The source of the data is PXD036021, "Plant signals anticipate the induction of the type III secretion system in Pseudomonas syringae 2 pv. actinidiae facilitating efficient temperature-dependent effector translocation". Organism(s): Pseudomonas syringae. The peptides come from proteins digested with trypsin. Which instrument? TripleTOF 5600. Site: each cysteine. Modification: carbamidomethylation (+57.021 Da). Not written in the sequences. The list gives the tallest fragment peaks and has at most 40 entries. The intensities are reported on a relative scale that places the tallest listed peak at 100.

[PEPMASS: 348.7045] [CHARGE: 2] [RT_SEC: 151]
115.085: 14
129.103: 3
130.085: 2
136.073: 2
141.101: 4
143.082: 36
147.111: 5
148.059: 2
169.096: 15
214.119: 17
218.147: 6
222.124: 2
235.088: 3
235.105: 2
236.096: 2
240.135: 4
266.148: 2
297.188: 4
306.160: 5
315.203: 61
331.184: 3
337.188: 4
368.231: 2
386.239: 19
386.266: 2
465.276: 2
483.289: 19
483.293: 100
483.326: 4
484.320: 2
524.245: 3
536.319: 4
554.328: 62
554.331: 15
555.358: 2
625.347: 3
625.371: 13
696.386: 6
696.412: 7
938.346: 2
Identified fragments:
| m/z | ion |
|---|---|
| 483.293 | y5+ |
| 554.328 | y6+ |
| 315.203 | y3+ |
| 143.082 | b2+ |
| 386.239 | y4+ |
| 214.119 | b3+ |
| 169.096 | internal AP |
| 115.085 | a2+ |
| 625.371 | y7+ |
| 218.147 | y2+ |
| 147.111 | y1+ |
| 240.135 | internal AAP |
| 141.101 | internal AP-CO |
| 337.188 | internal APAP |
| 129.103 | y1-H2O+ |
| 368.231 | y4-H2O+ |
| 266.148 | internal PAP |
| 130.085 | y1-NH3+ |
Leading candidate: AAAPAPAK
Chance of being right: 99%
Could also be: none close
Mods: none
Calculated monoisotopic mass: 695.3966 Da
Error: -3.1 ppm
Matched intensity: 79%
Measured neutral mass: 695.394 Da
Order taken from the database: none